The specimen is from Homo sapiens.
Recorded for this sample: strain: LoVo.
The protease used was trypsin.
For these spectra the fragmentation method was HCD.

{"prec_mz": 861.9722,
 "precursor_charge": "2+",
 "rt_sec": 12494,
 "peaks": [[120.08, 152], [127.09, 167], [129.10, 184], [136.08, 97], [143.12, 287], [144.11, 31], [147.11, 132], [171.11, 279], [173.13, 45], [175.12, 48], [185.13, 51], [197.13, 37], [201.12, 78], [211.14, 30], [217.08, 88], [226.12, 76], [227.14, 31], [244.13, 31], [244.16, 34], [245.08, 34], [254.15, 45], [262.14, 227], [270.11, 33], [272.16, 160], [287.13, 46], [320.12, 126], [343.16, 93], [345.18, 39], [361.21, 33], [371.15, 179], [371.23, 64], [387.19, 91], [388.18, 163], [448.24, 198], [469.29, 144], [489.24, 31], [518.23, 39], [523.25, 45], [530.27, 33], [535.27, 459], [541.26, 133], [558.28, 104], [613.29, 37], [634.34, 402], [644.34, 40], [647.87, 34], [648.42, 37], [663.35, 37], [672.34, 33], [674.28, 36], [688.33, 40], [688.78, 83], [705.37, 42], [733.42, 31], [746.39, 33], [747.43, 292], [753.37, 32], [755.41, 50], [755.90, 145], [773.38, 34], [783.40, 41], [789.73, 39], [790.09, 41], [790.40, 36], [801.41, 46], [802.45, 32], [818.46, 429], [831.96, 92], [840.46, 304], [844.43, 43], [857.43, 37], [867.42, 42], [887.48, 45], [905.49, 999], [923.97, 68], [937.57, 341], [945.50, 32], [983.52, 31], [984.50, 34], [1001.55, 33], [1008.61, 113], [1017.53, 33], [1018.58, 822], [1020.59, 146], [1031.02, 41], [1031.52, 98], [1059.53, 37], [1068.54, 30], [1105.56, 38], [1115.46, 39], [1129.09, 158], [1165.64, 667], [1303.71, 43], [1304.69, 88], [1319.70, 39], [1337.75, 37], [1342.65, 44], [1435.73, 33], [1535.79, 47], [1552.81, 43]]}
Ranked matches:
  AVTDK[Carbamyl]FLSAIVSSVDK [firm, 99%]
Chemical formula: C76H127N19O26 | Calculated mass: 1721.9200 Da | Explained intensity: 62% | Bonds covered: 14 of 15 | Source protein: Ras GTPase-activating-like protein IQGAP1 (IQGAP1, P46940) | Order not shown by the fragments: A1-V2
Fragment assignments: [(120.08, "imm(F)"), (129.10, "y1-H2O"), (143.12, "a2"), (147.11, "y1"), (171.11, "b2"), (173.13, "int(VT-CO)"), (185.13, "int(AI)"), (201.12, "int(VT)"), (217.08, "int(TD)"), (244.13, "y2-H2O"), (244.16, "a3"), (254.15, "b3-H2O"), (262.14, "y2"), (272.16, "b3"), (287.13, "int(DK[Carbamyl])"), (361.21, "y3"), (371.23, "int(SAIV)"), (387.19, "b4"), (388.18, "int(TDK[Carbamyl])"), (448.24, "y4"), (535.27, "y5"), (541.26, "b5-NH3"), (558.28, "b5"), (634.34, "y6"), (688.33, "b6-NH3"), (747.43, "y7"), (801.41, "b7-NH3"), (818.46, "y8"), (887.48, "y9-H2O"), (905.49, "y9"), (1001.55, "y10-NH3"), (1018.58, "y10"), (1165.64, "y11"), (1319.70, "y12-NH3"), (1535.79, "y14-NH3"), (1552.81, "y14")]